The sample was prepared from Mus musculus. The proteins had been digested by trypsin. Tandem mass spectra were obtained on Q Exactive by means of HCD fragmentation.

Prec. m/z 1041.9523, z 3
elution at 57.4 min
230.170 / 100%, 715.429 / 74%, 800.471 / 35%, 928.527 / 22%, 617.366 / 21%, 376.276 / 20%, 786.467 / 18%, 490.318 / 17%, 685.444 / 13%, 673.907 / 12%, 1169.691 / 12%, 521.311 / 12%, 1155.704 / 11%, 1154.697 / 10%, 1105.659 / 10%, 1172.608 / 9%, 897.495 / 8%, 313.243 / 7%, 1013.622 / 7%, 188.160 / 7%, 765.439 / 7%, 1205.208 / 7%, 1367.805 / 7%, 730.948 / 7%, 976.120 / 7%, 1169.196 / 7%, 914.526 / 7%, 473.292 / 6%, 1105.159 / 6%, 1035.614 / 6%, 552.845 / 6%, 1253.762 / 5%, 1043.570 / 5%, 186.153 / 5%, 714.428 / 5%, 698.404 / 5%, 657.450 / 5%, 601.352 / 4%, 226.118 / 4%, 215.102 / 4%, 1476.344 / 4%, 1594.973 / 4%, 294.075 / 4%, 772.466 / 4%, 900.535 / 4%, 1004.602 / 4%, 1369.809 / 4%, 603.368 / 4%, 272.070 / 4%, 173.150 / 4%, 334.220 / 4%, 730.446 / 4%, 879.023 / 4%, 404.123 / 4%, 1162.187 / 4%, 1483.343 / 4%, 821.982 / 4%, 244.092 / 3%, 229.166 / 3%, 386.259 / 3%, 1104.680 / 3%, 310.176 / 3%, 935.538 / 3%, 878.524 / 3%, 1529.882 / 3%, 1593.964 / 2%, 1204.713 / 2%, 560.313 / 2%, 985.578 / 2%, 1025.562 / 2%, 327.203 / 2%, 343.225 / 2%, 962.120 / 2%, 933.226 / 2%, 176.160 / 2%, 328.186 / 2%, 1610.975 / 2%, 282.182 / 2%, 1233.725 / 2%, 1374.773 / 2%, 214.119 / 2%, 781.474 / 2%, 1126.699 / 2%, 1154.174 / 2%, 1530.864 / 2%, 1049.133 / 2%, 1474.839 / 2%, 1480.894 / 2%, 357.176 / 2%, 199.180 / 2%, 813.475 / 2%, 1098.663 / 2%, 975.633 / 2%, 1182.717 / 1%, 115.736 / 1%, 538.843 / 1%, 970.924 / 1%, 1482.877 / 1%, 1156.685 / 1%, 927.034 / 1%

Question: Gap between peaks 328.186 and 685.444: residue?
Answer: gap=357.258; residue=lysine (K) with a TMT 6/10/11-plex tag; residue mass=357.258

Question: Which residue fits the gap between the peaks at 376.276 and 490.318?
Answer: That is a gap of 114.042, so it matches asparagine (N) (residue mass 114.043).

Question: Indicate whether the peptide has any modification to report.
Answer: Yes, list acetylation on the N-terminus, a TMT 6/10/11-plex tag on K4, a TMT 6/10/11-plex tag on K13 and a TMT 6/10/11-plex tag on K21.

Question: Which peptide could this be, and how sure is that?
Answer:
1) (+42.01)-ATLK(+229.16)DQLIVDLLK(+229.16)EEQAPQNK(+229.16), 90%

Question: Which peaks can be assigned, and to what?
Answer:
tag ion 230.17
y4 715.43
b5 800.47
b6 928.53
y1 376.28
y5 786.47
y2 490.32
b4 685.44
b16++ 1169.69
b7++ 521.31
b8 iso1 1155.70
b8 1154.70
b15++ 1105.66
y8 1172.61
y6-NH3 897.50
y9++ 765.44
b17++ 1205.21
y6 914.53
y2-NH3 473.29
b9 1253.76
y7 1043.57
y4-NH3 698.40
a4 657.45
y3-NH3 601.35
internal PQ 226.12
b2 215.10
b12 1594.97
a6 900.54
b4-H2O++ 334.22
y11++ iso1 879.02
y10++ 821.98
internal DQ 244.09
b3-H2O 310.18
y11++ 878.52
y9 1529.88
y13++ 985.58
y7-H2O 1025.56
b4++ 343.23
b3 328.19
b20++ 1374.77
a8 1126.70
y16-NH3++ 1154.17
internal DQL 357.18
y10-NH3++ 813.48
y15++ 1098.66
y12-H2O++ 927.03